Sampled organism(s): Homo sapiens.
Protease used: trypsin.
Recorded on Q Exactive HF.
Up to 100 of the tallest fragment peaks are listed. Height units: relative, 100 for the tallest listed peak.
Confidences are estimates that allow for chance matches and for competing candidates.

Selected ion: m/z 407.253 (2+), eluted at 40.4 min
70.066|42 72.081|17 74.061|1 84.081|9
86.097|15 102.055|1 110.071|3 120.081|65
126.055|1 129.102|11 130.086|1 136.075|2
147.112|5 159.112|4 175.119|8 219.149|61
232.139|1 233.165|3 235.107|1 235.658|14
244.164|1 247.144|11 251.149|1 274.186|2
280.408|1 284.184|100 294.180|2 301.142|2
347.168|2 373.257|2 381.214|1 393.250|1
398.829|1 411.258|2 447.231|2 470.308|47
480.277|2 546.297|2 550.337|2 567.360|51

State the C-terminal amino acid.
R = arginine.

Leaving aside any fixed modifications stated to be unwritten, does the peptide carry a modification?
Nope.

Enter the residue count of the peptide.
The peptide is 7 residues long.

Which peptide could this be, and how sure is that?
FVPPVVR (98%)

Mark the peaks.
175.119 → y1
274.186 → y2
373.257 → y3
470.308 → y4
235.658 → y4 2+
567.360 → y5
284.184 → y5 2+
247.144 → b2
550.337 → y5-NH3
219.149 → a2
294.180 → internal-VPP
393.250 → internal-VPPV
70.066 → imm P
72.081 → imm V
120.081 → imm F

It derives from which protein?
Complement C3 (C3, P01024), residues 1248 to 1254.